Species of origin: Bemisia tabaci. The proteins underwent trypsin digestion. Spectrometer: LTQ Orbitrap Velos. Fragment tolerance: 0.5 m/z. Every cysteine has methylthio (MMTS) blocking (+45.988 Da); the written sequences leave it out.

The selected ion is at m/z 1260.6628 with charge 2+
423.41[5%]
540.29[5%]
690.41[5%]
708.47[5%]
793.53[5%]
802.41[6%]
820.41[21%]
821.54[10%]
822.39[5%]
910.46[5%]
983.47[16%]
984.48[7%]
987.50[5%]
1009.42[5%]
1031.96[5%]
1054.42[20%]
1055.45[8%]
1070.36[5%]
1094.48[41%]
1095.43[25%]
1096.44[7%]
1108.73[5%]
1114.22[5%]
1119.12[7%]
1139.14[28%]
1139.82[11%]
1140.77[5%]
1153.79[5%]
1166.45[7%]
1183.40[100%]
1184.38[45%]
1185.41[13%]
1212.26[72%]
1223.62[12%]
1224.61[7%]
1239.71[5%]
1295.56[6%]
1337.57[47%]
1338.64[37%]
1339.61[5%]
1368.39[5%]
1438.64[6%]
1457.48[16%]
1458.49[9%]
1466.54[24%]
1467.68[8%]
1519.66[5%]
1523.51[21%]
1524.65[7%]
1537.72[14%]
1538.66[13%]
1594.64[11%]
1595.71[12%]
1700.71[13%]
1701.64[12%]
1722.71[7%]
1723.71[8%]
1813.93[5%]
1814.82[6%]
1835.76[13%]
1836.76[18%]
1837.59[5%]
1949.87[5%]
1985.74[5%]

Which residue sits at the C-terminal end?
That is lysine (K).

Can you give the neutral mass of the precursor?
Neutral mass: 2519.311 Da; formula: (m/z − 1.00728) × 2.

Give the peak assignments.
y10 at 1096.44 | y13 at 1337.57 | y14 at 1466.54 | y15 at 1537.72 | y16 at 1700.71 | y17 at 1813.93 | b8 at 820.41 | b9 at 983.47 | b10 at 1054.42 | b11 at 1183.40 | b15 at 1523.51 | b16 at 1594.64 | b17 at 1722.71 | b18 at 1835.76 | b19 at 1949.87 | b20 2+ at 1031.96 | b22 2+ at 1139.14 | y15-H2O at 1519.66 | b8-H2O at 802.41 | b11-NH3 at 1166.45 | b8 isotope at 821.54 | b9 isotope at 984.48 | b10 isotope at 1055.45 | b11 isotope at 1184.38 | y13 isotope at 1338.64 | y14 isotope at 1467.68 | b15 isotope at 1524.65 | y15 isotope at 1538.66 | b16 isotope at 1595.71 | y16 isotope at 1701.64 | b17 isotope at 1723.71 | y17 isotope at 1814.82 | b18 isotope at 1836.76

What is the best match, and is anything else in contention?
HIGDLGNIYAEPSGVAQINIVDPK [0.99]